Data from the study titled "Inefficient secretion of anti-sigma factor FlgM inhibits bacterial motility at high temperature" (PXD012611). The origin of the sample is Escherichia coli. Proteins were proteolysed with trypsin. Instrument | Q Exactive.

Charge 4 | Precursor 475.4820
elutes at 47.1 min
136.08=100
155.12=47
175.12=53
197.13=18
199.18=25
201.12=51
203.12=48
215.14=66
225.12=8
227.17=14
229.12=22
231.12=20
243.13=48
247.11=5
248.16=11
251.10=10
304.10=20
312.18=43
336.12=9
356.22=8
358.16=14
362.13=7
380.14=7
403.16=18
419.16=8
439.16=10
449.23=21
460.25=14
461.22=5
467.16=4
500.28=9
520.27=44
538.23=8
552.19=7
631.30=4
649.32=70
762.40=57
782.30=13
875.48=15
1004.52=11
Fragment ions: y1 175.12; y2 312.18; y3 449.23; y3^2 225.12; y4 520.27; y5 649.32; y6 762.40; y7 875.48; y8 1004.52; b2 231.12; b4 403.16; b7 782.30; y5-18 631.30; a2 203.12; int(II-28) 199.18; int(DI-28) 201.12; int(IE-28) 215.14; int(II) 227.17; int(DI) 229.12; int(IE) 243.13; int(MGD) 304.10; int(GDY) 336.12; int(IEI) 356.22; int(DIE) 358.16; int(DYT-18) 362.13; int(DYT) 380.14; int(MGDY) 467.16; imm Y 136.08
Plausible peptides: {"VMGDYTDIEIIEAHHR": "99%"}
Modifications: none
Theoretical neutral mass: 1897.8992 Da
Precursor mass error: -0.2 ppm
Share of listed intensity explained: 84%
Bonds covered: 11 of 15
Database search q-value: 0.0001
Protein match: 4-hydroxy-tetrahydrodipicolinate reductase (dapB, P58209)
Position in protein: 146-161
Organism: Escherichia coli
Measured neutral mass: 1897.899 Da
Residues the ladder does not order: V1-M2, G3-D4, Y5-D7